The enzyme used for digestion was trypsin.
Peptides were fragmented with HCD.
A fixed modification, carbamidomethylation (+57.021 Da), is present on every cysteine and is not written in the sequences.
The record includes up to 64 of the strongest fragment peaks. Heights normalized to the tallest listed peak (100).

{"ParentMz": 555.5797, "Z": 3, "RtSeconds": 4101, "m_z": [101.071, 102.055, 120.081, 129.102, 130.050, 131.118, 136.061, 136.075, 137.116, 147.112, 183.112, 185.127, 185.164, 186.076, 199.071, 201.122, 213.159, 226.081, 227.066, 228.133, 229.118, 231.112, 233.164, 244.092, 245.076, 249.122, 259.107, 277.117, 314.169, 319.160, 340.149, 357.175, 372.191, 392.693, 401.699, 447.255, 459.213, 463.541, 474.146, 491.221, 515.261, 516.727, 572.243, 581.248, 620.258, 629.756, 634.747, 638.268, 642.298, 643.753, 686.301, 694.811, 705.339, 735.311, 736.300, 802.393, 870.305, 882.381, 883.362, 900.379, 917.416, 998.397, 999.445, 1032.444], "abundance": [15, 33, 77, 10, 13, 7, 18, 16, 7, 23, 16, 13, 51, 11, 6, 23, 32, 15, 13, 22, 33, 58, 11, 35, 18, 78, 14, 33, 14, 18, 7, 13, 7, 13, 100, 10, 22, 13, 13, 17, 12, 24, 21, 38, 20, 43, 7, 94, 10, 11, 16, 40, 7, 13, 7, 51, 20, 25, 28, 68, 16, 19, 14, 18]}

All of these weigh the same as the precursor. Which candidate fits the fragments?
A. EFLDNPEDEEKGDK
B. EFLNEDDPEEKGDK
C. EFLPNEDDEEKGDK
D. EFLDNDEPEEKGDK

B: EFLNEDDPEEKGDK. Ion matches (b and y): 7 for A, 14 for B, 7 for C and 9 for D.

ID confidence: 0.99
Matched peaks:
mz,ion
102.055,a1
120.081,imm. F
129.102,y1-H2O
147.112,y1
226.081,int(NE-H2O)
227.066,int(ED-H2O)
228.133,int(LN)
244.092,int(NE)
245.076,int(ED)
249.122,a2
259.107,b2-H2O
277.117,b2
319.160,y3
357.175,int(LNE)
372.191,b3-H2O
392.693,y7-H2O²⁺
401.699,y7²⁺
447.255,y4
459.213,y8²⁺
463.541,y12³⁺
474.146,int(NEDD)
516.727,y9²⁺
572.243,y10-H2O²⁺
581.248,y10²⁺
629.756,y11-NH3²⁺
638.268,y11²⁺
686.301,y12-NH3²⁺
694.811,y12²⁺
705.339,y6
802.393,y7
917.416,y8
1032.444,y9